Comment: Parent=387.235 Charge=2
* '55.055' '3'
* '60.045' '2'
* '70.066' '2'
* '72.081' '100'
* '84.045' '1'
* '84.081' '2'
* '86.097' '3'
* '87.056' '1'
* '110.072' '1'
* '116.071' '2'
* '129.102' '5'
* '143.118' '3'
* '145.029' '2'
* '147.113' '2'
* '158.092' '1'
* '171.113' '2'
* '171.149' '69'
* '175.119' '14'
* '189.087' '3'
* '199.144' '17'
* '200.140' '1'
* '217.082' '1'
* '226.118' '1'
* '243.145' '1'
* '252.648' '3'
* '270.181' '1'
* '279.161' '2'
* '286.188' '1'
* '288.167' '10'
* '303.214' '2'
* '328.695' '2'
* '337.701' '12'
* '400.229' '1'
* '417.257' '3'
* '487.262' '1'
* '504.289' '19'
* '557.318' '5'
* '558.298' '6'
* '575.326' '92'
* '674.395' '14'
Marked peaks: 175.119 y1; 303.214 y2; 417.257 y3; 504.289 y4; 252.648 y4^2; 575.326 y5; 288.167 y5^2; 674.395 y6; 337.701 y6^2; 199.144 b2; 270.181 b3; 158.092 y1-NH3; 286.188 y2-NH3; 400.229 y3-NH3; 487.262 y4-NH3; 557.318 y5-H2O; 558.298 y5-NH3; 279.161 y5-H2O^2; 328.695 y6-H2O^2; 171.149 a2; 143.118 internal-VA-CO; 171.113 internal-VA; 243.145 internal-NK; 60.045 imm S; 72.081 imm V; 84.081 imm K-NH3; 87.056 imm N
Candidate peptides:
#1 VVASNKR: very high
Modified residues: none | Calculated mass: 772.4555 Da | Backbone bonds with an ion: 6 of 6 | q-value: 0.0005 | Observed mass: 772.455 Da | Residues whose order the peaks leave open: none

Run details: Source species: Rattus norvegicus. Enzyme used for proteolysis: trypsin.